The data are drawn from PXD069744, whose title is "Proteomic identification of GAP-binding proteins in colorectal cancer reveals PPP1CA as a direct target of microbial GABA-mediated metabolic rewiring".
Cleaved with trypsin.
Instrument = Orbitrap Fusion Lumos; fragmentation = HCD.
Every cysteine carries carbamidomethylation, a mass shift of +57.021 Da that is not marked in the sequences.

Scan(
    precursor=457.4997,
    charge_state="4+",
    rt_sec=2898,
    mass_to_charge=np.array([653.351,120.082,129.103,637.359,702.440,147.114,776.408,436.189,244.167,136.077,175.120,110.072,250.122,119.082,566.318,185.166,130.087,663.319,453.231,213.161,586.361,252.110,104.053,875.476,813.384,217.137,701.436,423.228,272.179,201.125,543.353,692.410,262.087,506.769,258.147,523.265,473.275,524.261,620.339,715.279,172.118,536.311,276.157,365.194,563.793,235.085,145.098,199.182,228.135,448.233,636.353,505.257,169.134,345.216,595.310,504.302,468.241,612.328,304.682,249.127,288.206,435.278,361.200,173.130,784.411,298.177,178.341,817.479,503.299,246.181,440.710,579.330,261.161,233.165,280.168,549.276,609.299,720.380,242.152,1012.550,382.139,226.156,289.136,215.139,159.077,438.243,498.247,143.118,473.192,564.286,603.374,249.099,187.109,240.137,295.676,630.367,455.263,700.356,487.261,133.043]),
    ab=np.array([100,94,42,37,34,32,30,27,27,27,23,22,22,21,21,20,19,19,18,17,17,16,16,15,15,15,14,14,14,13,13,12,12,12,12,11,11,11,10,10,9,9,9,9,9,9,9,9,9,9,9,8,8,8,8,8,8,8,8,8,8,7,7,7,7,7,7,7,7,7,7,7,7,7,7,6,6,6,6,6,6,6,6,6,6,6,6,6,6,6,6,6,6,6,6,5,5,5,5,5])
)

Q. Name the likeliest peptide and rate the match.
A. GIGTKMLNHVLNICEK
Probability correct: 99%

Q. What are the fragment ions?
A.
| m/z | ion |
|---|---|
| 147.11 | y1 |
| 276.16 | y2 |
| 436.19 | y3 |
| 549.28 | y4 |
| 663.32 | y5 |
| 776.41 | y6 |
| 875.48 | y7 |
| 438.24 | y7^2 |
| 1012.55 | y8 |
| 506.77 | y8^2 |
| 563.79 | y9^2 |
| 620.34 | y10^2 |
| 228.14 | b3 |
| 129.10 | y1-18 |
| 130.09 | y1-17 |
| 258.15 | y2-18 |
| 468.24 | b9-17^2 |
| 143.12 | a2 |
| 365.19 | internal LNH |
| 104.05 | imm M |
| 110.07 | imm H |
| 133.04 | imm C(cam) |

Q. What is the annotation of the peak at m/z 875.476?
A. m/z 875.476 corresponds to y7, i.e. the last 7 residues (VLNICEK), charge 1+.

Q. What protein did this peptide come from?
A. N-alpha-acetyltransferase 50 (NAA50, Q9GZZ1), residues 87 to 102.

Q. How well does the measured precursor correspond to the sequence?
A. The calculated value is m/z 457.4958, and the resulting error is +8.4 ppm.

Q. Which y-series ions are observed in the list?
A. y1, y2, y3, y4, y5, y6, y7, y8, y9 and y10.